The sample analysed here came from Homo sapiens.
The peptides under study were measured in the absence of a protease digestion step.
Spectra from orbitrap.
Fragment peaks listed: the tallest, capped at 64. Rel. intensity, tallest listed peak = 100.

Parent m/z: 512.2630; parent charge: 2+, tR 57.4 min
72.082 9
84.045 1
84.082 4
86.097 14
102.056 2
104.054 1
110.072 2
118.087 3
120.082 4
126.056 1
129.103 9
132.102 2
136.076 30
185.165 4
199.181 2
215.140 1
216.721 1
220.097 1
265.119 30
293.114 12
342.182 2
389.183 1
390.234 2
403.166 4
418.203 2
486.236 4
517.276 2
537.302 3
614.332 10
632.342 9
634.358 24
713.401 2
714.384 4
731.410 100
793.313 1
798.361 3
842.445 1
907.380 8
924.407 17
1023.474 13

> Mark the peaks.
118.087 = y1, 390.234 = y4, 537.302 = y5, 634.358 = y6, 731.410 = y7, 293.114 = b2, 713.401 = y7-H2O, 714.384 = y7-NH3, 842.445 = y8-H2O, 265.119 = a2, 342.182 = int. PPF, 389.183 = int. PFGS, 486.236 = int. PPFGS, 517.276 = int. PFGSK, 614.332 = int. PPFGSK, 72.082 = Imm-V, 84.045 = Imm-E-H2O, 84.082 = Imm-K-NH3, 102.056 = Imm-E, 120.082 = Imm-F, 136.076 = Imm-Y

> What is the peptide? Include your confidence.
YEPPFGSKV
P(correct): 99%